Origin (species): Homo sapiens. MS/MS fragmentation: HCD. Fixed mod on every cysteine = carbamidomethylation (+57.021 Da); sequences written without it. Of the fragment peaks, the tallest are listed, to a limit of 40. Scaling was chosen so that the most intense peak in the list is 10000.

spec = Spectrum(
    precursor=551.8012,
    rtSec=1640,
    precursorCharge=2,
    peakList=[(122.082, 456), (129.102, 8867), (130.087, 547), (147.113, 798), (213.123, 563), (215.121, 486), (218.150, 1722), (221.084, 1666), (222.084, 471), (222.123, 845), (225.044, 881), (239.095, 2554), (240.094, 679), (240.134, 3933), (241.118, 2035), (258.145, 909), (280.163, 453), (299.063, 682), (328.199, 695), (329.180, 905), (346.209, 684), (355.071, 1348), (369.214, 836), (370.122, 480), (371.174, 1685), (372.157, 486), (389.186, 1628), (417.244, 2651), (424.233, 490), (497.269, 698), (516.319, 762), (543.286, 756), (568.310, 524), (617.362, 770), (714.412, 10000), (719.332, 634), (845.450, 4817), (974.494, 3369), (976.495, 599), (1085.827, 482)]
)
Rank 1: KEMPTVAQAK (0.99)
Modifications: none; Elemental formula: C47H83N13O15S; Theoretical neutral mass: 1101.5852 Da; Error: +2.4 ppm; Explained intensity: 78%; Source protein: Ras-like protein family member 12 (RASL12, Q9NYN1); Protein positions: 230-239; Residues whose order the peaks leave open: none
Explained peaks: 129.102 = y1-H2O+, 130.087 = y1-NH3+, 147.113 = y1+, 218.150 = y2+, 240.134 = b2-H2O+, 241.118 = b2-NH3+, 258.145 = b2+, 328.199 = y3-H2O+, 329.180 = y3-NH3+, 346.209 = y3+, 369.214 = int(PTVA), 371.174 = b3-H2O+, 372.157 = b3-NH3+, 389.186 = b3+, 417.244 = y4+, 497.269 = int(PTVAQ), 516.319 = y5+, 543.286 = prec-NH3++, 568.310 = int(PTVAQA), 617.362 = y6+, 714.412 = y7+, 845.450 = y8+, 974.494 = y9+